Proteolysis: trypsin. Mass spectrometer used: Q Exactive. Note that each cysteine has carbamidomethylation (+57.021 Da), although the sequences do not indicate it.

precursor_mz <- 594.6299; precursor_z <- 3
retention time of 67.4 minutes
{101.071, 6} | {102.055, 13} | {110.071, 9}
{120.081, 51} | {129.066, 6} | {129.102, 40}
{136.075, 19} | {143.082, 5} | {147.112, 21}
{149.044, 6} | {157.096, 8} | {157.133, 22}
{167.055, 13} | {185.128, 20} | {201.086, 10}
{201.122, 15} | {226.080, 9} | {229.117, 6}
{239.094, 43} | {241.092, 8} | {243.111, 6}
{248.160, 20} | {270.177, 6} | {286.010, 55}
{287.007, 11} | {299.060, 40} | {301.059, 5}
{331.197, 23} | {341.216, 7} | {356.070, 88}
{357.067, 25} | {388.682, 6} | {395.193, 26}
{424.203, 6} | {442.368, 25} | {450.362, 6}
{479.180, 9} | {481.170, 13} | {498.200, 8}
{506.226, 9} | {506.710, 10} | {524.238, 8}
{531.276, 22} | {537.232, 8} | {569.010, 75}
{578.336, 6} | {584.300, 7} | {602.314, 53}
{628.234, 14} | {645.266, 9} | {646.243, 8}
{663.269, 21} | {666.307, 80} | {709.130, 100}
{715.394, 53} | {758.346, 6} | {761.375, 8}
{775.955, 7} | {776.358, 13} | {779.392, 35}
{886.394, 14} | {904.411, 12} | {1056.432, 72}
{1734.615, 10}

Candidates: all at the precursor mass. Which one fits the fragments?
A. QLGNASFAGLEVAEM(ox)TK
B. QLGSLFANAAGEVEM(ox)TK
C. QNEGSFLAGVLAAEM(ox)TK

Chosen: C (QNEGSFLAGVLAAEM(ox)TK). b and y ions matched in the spectrum: 4 for A, 4 for B and 10 for C.

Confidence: almost certain, 99%
Fragment matches: 666.307 y6, 602.314 y6-CH4SO, 715.394 y7-CH4SO, 120.081 imm(F), 129.102 y1-H2O, 779.392 y7, 395.193 y3, 331.197 y3-CH4SO, 531.276 y5-CH4SO, 663.269 b6, 147.112 y1, 248.160 y2, 886.394 b9-H2O, 102.055 imm(E), 776.358 b7, 904.411 b9, 506.226 y4-H2O, 645.266 b6-H2O, 226.080 b2-NH3, 761.375 y7-H2O, 524.238 y4, 498.200 b5-H2O, 646.243 b6-NH3, 341.216 internal-LAGV, 758.346 b7-H2O, 101.071 a1, 243.111 b2